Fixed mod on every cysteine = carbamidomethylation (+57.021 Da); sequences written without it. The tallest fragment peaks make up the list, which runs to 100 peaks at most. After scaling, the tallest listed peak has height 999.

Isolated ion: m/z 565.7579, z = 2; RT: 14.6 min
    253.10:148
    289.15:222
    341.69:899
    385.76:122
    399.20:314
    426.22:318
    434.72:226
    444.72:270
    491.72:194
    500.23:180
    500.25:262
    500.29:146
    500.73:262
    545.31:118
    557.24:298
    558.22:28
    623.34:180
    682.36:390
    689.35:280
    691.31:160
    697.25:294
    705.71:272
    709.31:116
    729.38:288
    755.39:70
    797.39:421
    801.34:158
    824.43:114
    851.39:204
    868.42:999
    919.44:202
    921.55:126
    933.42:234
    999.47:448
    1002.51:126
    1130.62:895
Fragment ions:
545.31: y4
682.36: y5
341.69: y5^2
797.39: y6
399.20: y6^2
868.42: y7
434.72: y7^2
999.47: y8
500.25: y8^2
851.39: y7-17
491.72: y8-17^2
697.25: b6-18
557.24: precursor-17^2
253.10: DH internal
Top hit: MMADHELQR (confidence 99%)
PTMs: none; Formula: C45H75N15O15S2; Theoretical neutral mass: 1129.5008 Da; Bonds covered: 5 of 8; Protein: AAA+ ATPase domain-containing protein (CHLRE_03g144967v5, A0A2K3DV76); Location: 137-145; Measured neutral mass: 1129.501 Da

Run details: The material is from Chlamydomonas reinhardtii. The digesting enzyme was trypsin. These spectra were measured on Q Exactive.